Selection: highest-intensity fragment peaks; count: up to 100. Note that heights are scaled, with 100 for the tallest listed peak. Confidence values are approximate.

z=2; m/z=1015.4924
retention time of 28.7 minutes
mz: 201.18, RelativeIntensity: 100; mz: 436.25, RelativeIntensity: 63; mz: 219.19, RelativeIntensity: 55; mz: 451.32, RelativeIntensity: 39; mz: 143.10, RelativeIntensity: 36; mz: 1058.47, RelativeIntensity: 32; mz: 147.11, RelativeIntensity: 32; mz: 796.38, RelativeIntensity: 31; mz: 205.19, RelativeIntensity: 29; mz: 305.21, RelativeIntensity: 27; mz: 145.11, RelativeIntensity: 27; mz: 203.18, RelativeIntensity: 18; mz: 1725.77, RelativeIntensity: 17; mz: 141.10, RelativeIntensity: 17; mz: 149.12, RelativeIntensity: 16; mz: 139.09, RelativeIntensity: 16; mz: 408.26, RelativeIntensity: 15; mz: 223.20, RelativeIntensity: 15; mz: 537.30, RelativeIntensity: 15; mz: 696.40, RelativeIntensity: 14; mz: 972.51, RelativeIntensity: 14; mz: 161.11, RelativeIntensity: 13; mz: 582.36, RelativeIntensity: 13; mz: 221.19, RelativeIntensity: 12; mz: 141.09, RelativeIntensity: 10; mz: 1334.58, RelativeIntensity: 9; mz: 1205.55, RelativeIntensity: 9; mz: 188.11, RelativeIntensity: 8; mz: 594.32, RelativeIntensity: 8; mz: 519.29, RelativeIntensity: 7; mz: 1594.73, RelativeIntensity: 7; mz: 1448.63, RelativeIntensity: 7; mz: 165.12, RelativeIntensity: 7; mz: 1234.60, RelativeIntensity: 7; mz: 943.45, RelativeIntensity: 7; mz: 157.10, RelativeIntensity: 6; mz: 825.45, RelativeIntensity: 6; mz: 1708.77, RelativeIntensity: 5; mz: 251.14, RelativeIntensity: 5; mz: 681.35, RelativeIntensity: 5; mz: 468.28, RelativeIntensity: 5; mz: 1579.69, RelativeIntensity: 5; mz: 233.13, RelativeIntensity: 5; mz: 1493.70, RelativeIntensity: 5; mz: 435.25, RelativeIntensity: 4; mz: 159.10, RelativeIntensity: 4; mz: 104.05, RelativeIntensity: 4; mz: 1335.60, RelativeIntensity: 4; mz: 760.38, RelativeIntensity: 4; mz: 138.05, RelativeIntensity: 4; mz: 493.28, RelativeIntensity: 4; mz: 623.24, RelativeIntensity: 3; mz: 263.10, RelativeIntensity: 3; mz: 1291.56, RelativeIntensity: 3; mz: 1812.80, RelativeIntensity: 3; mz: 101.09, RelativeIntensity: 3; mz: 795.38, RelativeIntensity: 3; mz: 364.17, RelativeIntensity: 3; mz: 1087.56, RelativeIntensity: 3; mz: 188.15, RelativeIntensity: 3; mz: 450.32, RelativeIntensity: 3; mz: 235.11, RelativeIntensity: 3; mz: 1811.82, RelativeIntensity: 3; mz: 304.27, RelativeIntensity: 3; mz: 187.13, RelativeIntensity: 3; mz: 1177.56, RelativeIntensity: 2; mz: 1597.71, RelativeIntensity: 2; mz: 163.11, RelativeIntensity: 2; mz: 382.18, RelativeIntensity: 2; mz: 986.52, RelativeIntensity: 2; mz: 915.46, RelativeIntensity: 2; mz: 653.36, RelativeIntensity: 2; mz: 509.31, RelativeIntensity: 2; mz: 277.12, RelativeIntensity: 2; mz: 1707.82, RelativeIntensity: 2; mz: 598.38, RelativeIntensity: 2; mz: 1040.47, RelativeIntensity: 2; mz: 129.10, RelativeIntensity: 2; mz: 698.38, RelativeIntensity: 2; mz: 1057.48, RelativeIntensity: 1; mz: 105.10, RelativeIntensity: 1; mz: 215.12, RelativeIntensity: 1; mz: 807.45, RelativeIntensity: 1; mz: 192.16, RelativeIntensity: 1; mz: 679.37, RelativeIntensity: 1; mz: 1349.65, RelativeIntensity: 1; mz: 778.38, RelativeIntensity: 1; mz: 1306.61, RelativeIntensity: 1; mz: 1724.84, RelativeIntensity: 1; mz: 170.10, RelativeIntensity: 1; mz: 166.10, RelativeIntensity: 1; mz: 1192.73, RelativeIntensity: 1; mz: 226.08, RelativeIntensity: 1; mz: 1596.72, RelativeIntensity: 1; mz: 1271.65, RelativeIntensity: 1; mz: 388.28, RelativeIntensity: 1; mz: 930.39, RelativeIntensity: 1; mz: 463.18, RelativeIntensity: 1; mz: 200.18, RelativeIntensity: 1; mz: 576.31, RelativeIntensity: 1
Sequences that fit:
1. [+304.2054]-MTGSDFDFENMK[+304.2054] - 99%
Modified residues: an iTRAQ 8-plex tag on the N-terminus and an iTRAQ 8-plex tag on K12; Molecular formula: C74[13C]14H136N20[15N]2O28S2; Theoretical neutral mass: 2028.9746 Da; Bond coverage: 11 of 11
Peaks accounted for:
- b1, 436.25
- y1, 451.32
- b7, 1058.47
- b5, 796.38
- tag ion, 305.21
- a1, 408.26
- b2, 537.30
- y3, 696.40
- y5, 972.51
- y2, 582.36
- b9, 1334.58
- b8, 1205.55
- b3, 594.32
- b2-H2O, 519.29
- y11, 1594.73
- b10, 1448.63
- y7, 1234.60
- b6, 943.45
- y4, 825.45
- b4, 681.35
- b11, 1579.69
- y10, 1493.70
- imm M, 104.05
- a6, 915.46
- a4, 653.36
- a2, 509.31
- b7-H2O, 1040.47
- y3-NH3, 679.37
- y8, 1349.65
- b5-H2O, 778.38
- b3-H2O, 576.31

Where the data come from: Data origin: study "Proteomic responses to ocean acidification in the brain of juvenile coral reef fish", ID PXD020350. The origin of the sample is Acanthochromis polyacanthus. Sample details: material: whole brain; time: juvenile, 5 weeks old; extract: protein, tryptic peptides, SCX fractionated; mixed channels: control and elevated CO2 (short-term, long-term, inter-generational) for sensitive and tolerant parental phenotypes. Proteolysis was carried out with trypsin. The experiment used Q Exactive HF as its mass spectrometer.